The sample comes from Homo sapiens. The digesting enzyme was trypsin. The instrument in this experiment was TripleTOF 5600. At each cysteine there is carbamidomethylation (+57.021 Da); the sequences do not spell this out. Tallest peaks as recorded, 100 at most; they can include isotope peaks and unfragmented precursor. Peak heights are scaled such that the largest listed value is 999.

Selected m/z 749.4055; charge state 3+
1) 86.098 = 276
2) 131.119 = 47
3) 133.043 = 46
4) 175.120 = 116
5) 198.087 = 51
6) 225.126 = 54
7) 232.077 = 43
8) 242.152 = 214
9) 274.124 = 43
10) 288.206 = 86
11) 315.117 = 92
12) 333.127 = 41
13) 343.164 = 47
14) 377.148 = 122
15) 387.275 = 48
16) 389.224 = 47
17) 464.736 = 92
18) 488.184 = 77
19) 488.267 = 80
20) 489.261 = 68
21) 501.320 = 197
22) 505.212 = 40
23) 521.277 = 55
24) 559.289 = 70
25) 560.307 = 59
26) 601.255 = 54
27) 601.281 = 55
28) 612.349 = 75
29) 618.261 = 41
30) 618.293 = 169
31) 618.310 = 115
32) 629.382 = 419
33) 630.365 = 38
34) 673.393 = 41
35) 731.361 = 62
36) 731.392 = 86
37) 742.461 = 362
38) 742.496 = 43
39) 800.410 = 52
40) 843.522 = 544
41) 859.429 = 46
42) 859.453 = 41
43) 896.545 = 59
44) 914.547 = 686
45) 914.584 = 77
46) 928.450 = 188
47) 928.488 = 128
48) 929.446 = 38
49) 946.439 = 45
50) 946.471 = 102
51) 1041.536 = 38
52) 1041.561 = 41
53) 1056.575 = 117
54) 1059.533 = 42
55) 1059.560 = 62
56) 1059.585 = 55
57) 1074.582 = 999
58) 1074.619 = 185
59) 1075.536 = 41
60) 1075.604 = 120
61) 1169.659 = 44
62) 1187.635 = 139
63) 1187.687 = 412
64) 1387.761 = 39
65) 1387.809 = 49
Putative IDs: {"IQFNDLQSLLCATLQNVLR": "99%"}
Modifications: only the fixed ones | Matched intensity: 75% | Cleavages seen: 16 of 18 | Species: Homo sapiens | Neutral mass: 2245.195 Da | Residues whose order the peaks leave open: I1-Q2, N4-D5
Annotated peaks:
y1 175.12
y2 288.21
y3 387.28
y4 501.32
y5 629.38
y6 742.46
y7 843.52
y8 914.55
y9 1074.58
y10 1187.69
y12 1387.76
b2 242.15
b3 389.22
b5 618.29
b6 731.36
b7 859.43
b8 946.47
b9 1059.56
y5-NH3 612.35
y8-H2O 896.55
y9-H2O 1056.58
y10-H2O 1169.66
b2-NH3 225.13
b5-NH3 601.26
b8-H2O 928.45
b9-H2O 1041.54
int CA 232.08
int LC 274.12
int CAT-H2O 315.12
int CAT 333.13
int NDL 343.16
int FND 377.15
int QFND 505.21
imm L/I 86.10
imm C(cam) 133.04
b8-H2O+i 929.45